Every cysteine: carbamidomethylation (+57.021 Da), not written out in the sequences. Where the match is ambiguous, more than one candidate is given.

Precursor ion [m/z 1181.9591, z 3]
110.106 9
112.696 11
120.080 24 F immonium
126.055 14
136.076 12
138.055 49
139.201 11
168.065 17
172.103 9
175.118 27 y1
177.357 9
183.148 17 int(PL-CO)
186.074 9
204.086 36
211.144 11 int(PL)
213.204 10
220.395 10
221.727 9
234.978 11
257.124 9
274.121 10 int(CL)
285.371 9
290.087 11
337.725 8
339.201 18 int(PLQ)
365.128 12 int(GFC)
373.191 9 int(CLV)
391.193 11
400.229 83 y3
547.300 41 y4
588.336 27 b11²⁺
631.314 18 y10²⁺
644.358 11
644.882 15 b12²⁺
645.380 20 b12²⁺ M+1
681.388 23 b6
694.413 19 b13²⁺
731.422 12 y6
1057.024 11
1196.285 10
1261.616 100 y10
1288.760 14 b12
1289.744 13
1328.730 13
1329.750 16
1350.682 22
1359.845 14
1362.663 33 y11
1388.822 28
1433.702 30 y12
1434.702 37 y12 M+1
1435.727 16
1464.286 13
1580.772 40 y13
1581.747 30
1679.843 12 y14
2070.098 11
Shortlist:
1. RPWLGAPLQVGLVGFCLVFATPLCCALFPQR 90%
Precursor mass error: +1.4 ppm
Intensity explained: 57%
Bonds covered: 13 of 30
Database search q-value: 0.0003
Protein's organism: Mus musculus
Observed mass: 3542.855 Da

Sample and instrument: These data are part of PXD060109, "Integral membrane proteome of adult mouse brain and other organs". Organism of origin: Mus musculus. Enzyme used for proteolysis: trypsin.